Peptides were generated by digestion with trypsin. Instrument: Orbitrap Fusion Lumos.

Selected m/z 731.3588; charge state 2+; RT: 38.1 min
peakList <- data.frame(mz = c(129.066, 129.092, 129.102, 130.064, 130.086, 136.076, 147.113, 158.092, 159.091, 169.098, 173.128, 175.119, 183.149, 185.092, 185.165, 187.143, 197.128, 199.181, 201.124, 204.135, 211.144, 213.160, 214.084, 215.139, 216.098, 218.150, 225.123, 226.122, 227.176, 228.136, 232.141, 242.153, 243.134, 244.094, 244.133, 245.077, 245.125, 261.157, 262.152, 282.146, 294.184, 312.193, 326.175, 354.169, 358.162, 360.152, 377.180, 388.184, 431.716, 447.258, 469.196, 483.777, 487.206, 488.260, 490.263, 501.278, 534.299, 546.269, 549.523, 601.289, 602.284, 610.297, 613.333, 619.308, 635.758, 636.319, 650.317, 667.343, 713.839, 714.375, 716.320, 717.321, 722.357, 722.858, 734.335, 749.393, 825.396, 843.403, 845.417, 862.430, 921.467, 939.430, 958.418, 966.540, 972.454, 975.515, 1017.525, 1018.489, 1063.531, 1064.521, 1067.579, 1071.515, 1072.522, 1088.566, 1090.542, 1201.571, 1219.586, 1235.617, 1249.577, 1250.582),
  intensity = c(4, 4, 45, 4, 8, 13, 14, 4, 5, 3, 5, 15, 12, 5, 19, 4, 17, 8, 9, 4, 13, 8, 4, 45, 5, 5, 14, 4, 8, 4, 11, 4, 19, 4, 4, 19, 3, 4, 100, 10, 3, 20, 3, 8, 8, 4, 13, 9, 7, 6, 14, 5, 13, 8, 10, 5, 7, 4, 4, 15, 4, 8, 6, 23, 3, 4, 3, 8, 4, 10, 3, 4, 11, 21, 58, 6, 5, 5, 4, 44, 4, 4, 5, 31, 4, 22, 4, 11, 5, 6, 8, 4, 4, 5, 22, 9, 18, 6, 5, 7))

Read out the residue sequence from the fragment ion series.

For precursor m/z 731.3588 and charge 2+: neutral mass 1460.703 Da.

y series, read from the C-terminus, starting from water plus a proton (19.018):
y1 175.119: +156.101 = R
y2 262.152: +87.033 = S
y3 377.180: +115.028 = D
y4 490.263: +113.083 = L/I
y5 619.308: +129.045 = E
y6 734.335: +115.027 = D
y7 862.430: +128.095 = K
y8 975.515: +113.085 = L/I
y9 1090.542: +115.027 = D
y10 1219.586: +129.044 = E
Going from the last y ion to the whole peptide (MH+): 242.12 = a gap consistent with E + L/I, or K + N

The b ions, taken from the N-terminus, build up from a proton (1.007):
b2 243.134: +242.127 = a gap consistent with E + L/I, or K + N
b4 487.206: +244.072 = a gap consistent with D + E, or M(+15.99) + P
b? 972.454: +485.248 = an unresolved gap

Partial sequence: [gap 242.127]EDLKDELDSR. L stands for leucine or isoleucine, which have the same mass.

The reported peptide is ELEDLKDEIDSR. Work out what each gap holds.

242.127: EL, 242.127 by calculation
Whole peptide: calculated 1460.699 Da, measured 1460.703.

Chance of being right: 0.99
Peak labels: 158.09: y1-NH3, 175.12: y1, 215.14: a2, 225.12: b2-H2O, 243.13: b2, 245.08: internal-ED, 245.13: y2-NH3, 262.15: y2, 354.17: b3-H2O, 358.16: internal-LED, 360.15: y3-NH3, 377.18: y3, 431.72: y7 2+, 469.20: b4-H2O, 487.21: b4, 488.26: y8 2+, 490.26: y4, 602.28: y5-NH3, 610.30: y10 2+, 619.31: y5, 716.32: y6-H2O, 722.36: prec-H2O 2+, 734.34: y6, 825.40: b7-H2O, 862.43: y7, 972.45: b8, 975.52: y8, 1072.52: y9-H2O, 1090.54: y9, 1201.57: y10-H2O, 1219.59: y10